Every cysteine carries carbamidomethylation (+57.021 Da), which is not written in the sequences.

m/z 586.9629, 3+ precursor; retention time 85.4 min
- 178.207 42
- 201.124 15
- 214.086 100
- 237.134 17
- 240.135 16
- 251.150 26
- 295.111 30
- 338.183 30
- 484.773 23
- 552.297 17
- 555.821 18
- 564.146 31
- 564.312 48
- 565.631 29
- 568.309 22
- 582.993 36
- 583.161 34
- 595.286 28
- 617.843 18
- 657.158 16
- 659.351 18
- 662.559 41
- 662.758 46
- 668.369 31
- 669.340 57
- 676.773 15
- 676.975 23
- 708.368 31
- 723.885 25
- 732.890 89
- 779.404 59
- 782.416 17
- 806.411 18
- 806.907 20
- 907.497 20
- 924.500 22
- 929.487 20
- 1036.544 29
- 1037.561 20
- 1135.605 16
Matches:
  FM[+15.9949]ETVVEKALQEYR, probability 0.99
Calculated mass: 1757.8658 Da
Explained intensity: 41%
Bonds covered: 11 of 13
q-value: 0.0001
Order not fixed by the main ion series: Q11-E12, Y13-R14
Annotated peaks:
| m/z | ion |
|---|---|
| 338.183 | y2 +YR |
| 595.286 | y4 +QE |
| 708.368 | y5 +L |
| 779.404 | y6 +A |
| 907.497 | y7 +K |
| 1036.544 | y8 +E |
| 1135.605 | y9 +V |
| 568.309 | y9++ |
| 617.843 | y10++ +V |
| 668.369 | y11++ +T |
| 732.890 | y12++ +E |
| 806.411 | y13++ +M[+15.9949] |
| 295.111 | b2 +FM[+15.9949] |
| 723.885 | y12-H2O++ |
| 565.631 | prec-CH4SO+++ |
| 806.907 | y13++ iso1 |

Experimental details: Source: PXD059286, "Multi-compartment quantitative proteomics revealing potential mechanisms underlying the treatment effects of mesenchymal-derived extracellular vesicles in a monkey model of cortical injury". The sample analysed here came from Macaca mulatta. The peptides come from proteins digested with trypsin. Peptides were fragmented with HCD and the spectra were recorded on Orbitrap Fusion Lumos.